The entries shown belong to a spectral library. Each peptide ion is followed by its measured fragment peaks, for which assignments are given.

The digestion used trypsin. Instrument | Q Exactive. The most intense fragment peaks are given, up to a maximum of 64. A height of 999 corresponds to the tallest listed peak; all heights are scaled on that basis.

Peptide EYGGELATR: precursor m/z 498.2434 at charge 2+
147.1127 [75]
158.0922 [14] "y(1)-NH3"
173.0920 [49] "int AT"
173.1283 [110]
175.1189 [387] "y(1)"
181.0609 [50]
187.0717 [133] "int GE"
187.1440 [69]
199.0715 [35]
201.1230 [72]
207.1129 [124]
216.0978 [292]
244.0928 [282] "int GGE"
247.1075 [479]
263.0881 [31]
265.1180 [574] "a(2)"
275.1025 [284] "b(2)-H2O"
276.1666 [243] "y(2)"
299.1338 [52]
304.1292 [28]
317.1445 [30]
332.1231 [59] "b(3)-H2O"
347.2038 [655] "y(3)"
357.1774 [14] "int GGEL"
370.1709 [30]
389.1434 [28] "b(4)-H2O"
418.2040 [82]
434.1786 [15]
446.2384 [52]
446.2733 [160]
450.2264 [13]
460.2873 [697] "y(4)"
465.7662 [57]
466.7261 [46]
518.1876 [30] "b(5)-H2O"
533.2313 [62]
571.3165 [13] "y(5)-H2O"
589.2902 [14]
589.3311 [61] "y(5)"
609.3351 [378]
632.3009 [27]
646.3510 [225] "y(6)"
680.3720 [367]
703.3719 [999] "y(7)"
781.4196 [912]
882.3945 [49]
Certainty: fairly high, 85%

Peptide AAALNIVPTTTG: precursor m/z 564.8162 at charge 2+
143.0815 [82] "b(2)"
157.1336 [110]
166.0863 [85]
169.0976 [44]
175.1193 [76]
177.0870 [253] "y(2)"
181.0974 [97]
183.1494 [29]
185.1286 [78]
191.1176 [93]
201.1236 [60]
203.1028 [84]
214.1187 [242] "b(3)"
219.1126 [115]
228.1344 [89]
245.0951 [80]
260.1241 [75] "y(3)-H2O"
264.1348 [14]
267.1203 [202]
267.1559 [43]
278.1345 [33] "y(3)"
281.1131 [31]
282.1445 [103]
290.1496 [92]
294.1810 [85]
299.1718 [30] "int ALN"
321.1307 [999]
327.2028 [98] "b(4)"
358.1794 [85]
383.1933 [66]
396.2245 [44]
401.2035 [28] "int PTTT"
424.2175 [122] "b(5)-NH3"
440.2146 [131]
441.2452 [94] "b(5)"
476.2358 [347] "y(5)"
506.2479 [12]
523.2913 [44]
537.3035 [87] "b(6)-NH3"
546.2563 [45]
554.3313 [141] "b(6)"
575.3049 [101] "y(6)"
584.7830 [49]
623.3063 [53]
636.3741 [50] "b(7)-NH3"
653.3971 [66] "b(7)"
724.3250 [95]
837.3986 [65]
908.4451 [54]
Certainty: high, 99%